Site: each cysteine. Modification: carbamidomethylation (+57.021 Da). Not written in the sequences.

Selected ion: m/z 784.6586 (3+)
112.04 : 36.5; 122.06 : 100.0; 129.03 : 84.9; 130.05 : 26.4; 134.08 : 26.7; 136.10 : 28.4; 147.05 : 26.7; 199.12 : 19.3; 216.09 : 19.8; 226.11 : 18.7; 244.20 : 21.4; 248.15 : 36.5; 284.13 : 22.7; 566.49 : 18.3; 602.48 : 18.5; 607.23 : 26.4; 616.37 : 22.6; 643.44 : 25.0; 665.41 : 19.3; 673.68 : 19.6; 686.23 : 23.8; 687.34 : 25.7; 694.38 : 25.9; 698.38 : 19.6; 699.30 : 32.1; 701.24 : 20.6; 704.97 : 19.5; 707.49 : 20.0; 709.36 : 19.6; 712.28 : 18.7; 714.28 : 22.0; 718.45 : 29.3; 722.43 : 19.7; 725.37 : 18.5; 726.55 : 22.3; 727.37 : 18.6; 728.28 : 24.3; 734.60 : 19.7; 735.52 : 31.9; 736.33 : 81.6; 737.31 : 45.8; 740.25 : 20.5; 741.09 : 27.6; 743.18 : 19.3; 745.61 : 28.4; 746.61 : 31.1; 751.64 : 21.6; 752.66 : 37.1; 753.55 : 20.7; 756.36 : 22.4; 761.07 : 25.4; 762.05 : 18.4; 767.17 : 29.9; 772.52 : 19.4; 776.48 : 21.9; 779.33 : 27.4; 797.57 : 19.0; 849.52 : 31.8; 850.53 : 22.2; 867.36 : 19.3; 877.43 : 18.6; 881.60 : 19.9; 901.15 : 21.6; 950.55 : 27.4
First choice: SDGVKESSEST[Phospho]NTTIEDEDTK - very weak, 20%; or SDGVKESS[Phospho]ESTNTTIEDEDTK - very weak, 20%; or SDGVKESSES[Phospho]TNTTIEDEDTK - very weak, 15%; or S[Phospho]DGVKESSESTNTTIEDEDTK - very weak, 15%
Neutral mass: 2350.954 Da
Peak identities for the leading candidate: 147.05 (y1); 248.15 (y2); 607.23 (y5); 736.33 (y6); 849.52 (y7); 950.55 (y8); 673.68 (y11^2); 244.20 (b5^2); 616.37 (b6); 129.03 (y1-H2O); 776.48 (y14-H3PO4^2); 602.48 (b12-H3PO4^2); 737.31 (y6 isotope); 850.53 (y7 isotope)

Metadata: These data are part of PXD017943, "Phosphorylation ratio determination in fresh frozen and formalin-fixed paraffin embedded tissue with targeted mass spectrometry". This one is from Homo sapiens. The sample: material: formalin-fixed paraffin-embedded brain tissue; clinical group: normal brain. Analysis was carried out on Orbitrap Fusion Lumos. Fragments were measured at unit resolution, so match them within 0.5 m/z.